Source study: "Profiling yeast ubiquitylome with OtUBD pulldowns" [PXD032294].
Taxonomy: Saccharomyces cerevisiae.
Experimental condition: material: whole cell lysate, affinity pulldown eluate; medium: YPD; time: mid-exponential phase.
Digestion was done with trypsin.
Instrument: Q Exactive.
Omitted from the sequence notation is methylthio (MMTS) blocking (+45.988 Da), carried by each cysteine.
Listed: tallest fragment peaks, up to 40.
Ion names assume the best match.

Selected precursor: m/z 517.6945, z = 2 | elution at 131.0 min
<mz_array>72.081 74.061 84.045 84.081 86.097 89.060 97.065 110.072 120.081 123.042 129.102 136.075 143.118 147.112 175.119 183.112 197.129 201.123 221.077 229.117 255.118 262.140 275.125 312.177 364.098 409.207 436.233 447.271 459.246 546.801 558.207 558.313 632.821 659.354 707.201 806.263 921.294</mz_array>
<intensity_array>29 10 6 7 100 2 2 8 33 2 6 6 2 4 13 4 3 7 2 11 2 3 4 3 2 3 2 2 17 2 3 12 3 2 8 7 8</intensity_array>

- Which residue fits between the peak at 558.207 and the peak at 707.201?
  Taking the difference yields 148.994, in agreement with cysteine (C) with methylthio (MMTS) blocking, residue mass 148.997.

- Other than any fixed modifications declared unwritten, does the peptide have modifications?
  None to report.

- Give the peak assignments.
  147.112 -> y1 | 262.140 -> y2 | 409.207 -> y3 | 558.207 -> y4 | 707.201 -> y5 | 806.263 -> y6 | 921.294 -> y7 | 229.117 -> b2 | 129.102 -> y1-H2O | 201.123 -> a2 | 364.098 -> internal-DVC | 72.081 -> immonium V | 84.081 -> immonium K-NH3 | 86.097 -> immonium L/I | 120.081 -> immonium F

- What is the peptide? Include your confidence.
  IDVCCFDK - 99%

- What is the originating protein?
  Endoplasmic reticulum transmembrane helix translocase (SPF1, P39986), residues 481 to 488.

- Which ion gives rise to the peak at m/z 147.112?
  Ion: y1. m/z: 147.112. Corresponds to the last residue (K), charge 1+.